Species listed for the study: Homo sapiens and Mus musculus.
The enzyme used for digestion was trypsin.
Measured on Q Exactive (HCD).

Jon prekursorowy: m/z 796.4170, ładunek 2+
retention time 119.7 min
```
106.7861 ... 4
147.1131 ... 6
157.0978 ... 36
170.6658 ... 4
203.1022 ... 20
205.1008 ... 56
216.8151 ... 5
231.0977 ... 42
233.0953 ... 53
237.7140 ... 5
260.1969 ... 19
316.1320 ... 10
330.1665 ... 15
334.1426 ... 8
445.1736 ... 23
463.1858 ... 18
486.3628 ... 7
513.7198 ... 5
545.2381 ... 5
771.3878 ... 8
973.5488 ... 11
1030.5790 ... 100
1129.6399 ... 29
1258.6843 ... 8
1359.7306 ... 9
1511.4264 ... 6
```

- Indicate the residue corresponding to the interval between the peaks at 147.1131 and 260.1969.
  Taking the difference yields 113.0838, in agreement with leucine or isoleucine (L/I), residue mass 113.0841.

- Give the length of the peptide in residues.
  The peptide is 15 residues long.

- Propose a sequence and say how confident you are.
  TMTEVGGSVEDLILK (confidence 99%)

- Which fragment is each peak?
  147.1131 is y1, 157.0978 is VG internal, 203.1022 is TE-28 internal, 205.1008 is a2, 231.0977 is TE internal, 233.0953 is b2, 260.1969 is y2, 316.1320 is b3-18, 330.1665 is TEV internal, 334.1426 is b3, 445.1736 is b4-18, 463.1858 is b4, 486.3628 is y4, 973.5488 is y9, 1030.5790 is y10, 1129.6399 is y11, 1258.6843 is y12, 1359.7306 is y13

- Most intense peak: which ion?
  m/z 1030.5790 is labelled y10, which refers to the last 10 residues (GGSVEDLILK), charge 1+.

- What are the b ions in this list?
  b2, b3 and b4.